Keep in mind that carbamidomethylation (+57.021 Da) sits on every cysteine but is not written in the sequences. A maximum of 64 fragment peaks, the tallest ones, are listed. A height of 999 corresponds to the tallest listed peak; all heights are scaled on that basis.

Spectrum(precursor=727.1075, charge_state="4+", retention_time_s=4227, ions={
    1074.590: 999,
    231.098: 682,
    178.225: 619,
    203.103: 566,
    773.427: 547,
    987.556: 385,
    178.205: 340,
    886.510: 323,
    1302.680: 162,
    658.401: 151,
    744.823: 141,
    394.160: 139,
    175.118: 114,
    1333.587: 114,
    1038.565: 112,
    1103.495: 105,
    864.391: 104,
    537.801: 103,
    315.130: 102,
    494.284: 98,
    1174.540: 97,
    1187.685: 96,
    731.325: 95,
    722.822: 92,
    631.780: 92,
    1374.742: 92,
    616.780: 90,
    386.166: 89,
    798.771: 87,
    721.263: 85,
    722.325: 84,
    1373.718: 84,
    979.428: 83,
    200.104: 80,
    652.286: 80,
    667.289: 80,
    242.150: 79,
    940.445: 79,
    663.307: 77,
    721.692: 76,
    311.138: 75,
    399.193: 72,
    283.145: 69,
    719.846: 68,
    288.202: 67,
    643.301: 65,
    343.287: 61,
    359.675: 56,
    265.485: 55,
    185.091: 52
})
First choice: TEYFAQHEQGAAAGAADISTLDQK[GG]LR
Confidence: secure, 99%
Runners-up: none
Elemental formula: C124H193N37O44
Explained intensity: 66%
Backbone bonds with an ion: 15 of 25
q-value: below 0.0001
Protein: HAUS augmin-like complex subunit 7 (HAUS7, Q99871)
Location: 234-259
Neutral mass: 2904.401 Da
Assigned peaks:
175.118  y1
200.104  internal AQ
203.103  a2
231.098  b2
283.145  internal YF-CO
288.202  y2
311.138  internal YF
315.130  internal EQG
386.166  internal EQGA
394.160  b3
494.284  y7 2+
537.801  y8 2+
631.780  b11 2+
658.401  y4
667.289  b12 2+
722.325  b6-H2O
722.822  b14-NH3 2+
731.325  b14 2+
773.427  y5
886.510  y6
987.556  y7
1074.590  y8
1187.685  y9
1302.680  y10
1333.587  b12
1373.718  y11

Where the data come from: This sample is of Homo sapiens origin. Experimental condition: strain: HEK293T; material: cells; extract: K-ε-GG ubiquitin remnant peptide enrichment. Digest: trypsin. Mass spectrometer Orbitrap Fusion Lumos, fragmentation HCD.